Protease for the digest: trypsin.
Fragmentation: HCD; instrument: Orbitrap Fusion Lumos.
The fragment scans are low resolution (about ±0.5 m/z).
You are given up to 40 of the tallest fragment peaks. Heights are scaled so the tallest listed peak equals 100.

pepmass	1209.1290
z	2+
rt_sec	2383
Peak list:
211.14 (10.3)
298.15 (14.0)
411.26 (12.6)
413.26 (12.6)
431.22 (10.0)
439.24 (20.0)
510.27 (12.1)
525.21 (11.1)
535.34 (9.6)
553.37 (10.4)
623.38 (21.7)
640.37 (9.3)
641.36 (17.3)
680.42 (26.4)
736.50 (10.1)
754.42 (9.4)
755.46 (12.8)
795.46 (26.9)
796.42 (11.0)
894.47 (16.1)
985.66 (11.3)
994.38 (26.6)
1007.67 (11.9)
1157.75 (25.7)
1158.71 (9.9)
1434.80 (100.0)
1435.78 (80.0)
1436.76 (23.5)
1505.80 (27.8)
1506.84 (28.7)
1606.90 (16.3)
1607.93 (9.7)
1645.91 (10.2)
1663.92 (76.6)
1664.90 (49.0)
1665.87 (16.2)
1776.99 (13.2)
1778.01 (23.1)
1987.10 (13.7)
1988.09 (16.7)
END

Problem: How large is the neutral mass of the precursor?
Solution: First m/z − 1.00728, then × 2: 2416.243 Da.

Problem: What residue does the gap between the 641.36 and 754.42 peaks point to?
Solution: Spacing 113.06 -> leucine or isoleucine (L/I), residue mass 113.08.

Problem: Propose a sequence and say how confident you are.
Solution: {"ETISPLLGTAPSNELVDQIYEK": "99%"}

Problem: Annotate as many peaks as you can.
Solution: y3 = 439.24 | y5 = 680.42 | y6 = 795.46 | y7 = 894.47 | y8 = 1007.67 | y12 = 1434.80 | y13 = 1505.80 | y14 = 1606.90 | y15 = 1663.92 | y16 = 1776.99 | y18 = 1987.10 | y18^2+ = 994.38 | b4 = 431.22 | b6 = 641.36 | b7 = 754.42 | y4-NH3 = 535.34 | y15-H2O = 1645.91 | b4-H2O = 413.26 | b5-H2O = 510.27 | b6-H2O = 623.38 | b7-H2O = 736.50 | b15-NH3 = 1506.84 | y6 isotope = 796.42 | y12 isotope = 1435.78 | y14 isotope = 1607.93 | y15 isotope = 1664.90 | y18 isotope = 1988.09

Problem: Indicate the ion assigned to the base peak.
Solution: The ion y12 accounts for m/z 1434.80: the last 12 residues (PSNELVDQIYEK), charge 1+.